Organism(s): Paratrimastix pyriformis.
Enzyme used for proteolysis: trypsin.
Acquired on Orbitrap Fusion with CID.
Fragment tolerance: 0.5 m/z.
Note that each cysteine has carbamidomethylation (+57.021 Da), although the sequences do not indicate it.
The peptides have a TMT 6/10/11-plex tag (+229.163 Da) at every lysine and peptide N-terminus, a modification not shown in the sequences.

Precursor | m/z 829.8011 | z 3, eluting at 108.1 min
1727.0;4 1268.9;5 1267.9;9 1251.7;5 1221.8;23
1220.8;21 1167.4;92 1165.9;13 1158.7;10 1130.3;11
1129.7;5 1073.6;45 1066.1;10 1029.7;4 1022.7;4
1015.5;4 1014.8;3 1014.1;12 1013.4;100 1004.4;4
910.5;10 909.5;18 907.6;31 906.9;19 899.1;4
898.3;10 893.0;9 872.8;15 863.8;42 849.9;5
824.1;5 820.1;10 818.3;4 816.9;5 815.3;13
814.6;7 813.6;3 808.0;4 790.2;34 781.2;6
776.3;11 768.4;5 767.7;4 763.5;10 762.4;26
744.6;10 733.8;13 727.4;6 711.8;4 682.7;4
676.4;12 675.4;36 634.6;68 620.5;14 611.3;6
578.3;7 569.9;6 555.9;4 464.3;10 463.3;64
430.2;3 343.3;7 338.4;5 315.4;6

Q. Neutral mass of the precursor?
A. The expression (m/z − 1.00728) × 3 evaluates to 2486.381 Da.

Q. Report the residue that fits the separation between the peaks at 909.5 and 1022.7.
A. The difference is 113.2, which corresponds to leucine or isoleucine (L/I), residue mass 113.1.

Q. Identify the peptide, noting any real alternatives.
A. ISTGRPPSLEPTLFSPDSK
Confidence: 99%
Could also be: none in contention

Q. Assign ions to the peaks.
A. 463.3 (y2); 578.3 (y3); 675.4 (y4); 338.4 (y4++); 762.4 (y5); 909.5 (y6); 1022.7 (y7); 1220.8 (y9); 611.3 (y9++); 872.8 (y14++); 1029.7 (y17++); 343.3 (b1); 430.2 (b2); 744.6 (b5); 569.9 (b9++); 1267.9 (b10); 634.6 (b10++); 733.8 (b12++); 790.2 (b13++); 863.8 (b14++); 906.9 (b15++); 1013.4 (b17++); 727.4 (b5-NH3); 898.3 (b15-H2O++); 315.4 (a1); 813.6 (a6); 815.3 (y13-H2O++ or y13-NH3++); 464.3 (y2 isotope); 676.4 (y4 isotope); 763.5 (y5 isotope); 910.5 (y6 isotope); 1268.9 (b10 isotope)

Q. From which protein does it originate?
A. WD40 repeat protein (PAPYR_3362, A0ABQ8UMF2), residues 7 to 25.

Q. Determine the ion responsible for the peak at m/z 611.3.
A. m/z 611.3, ion y9++, the last 9 residues (PTLFSPDSK), charge 2+.

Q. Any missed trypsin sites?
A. It has none.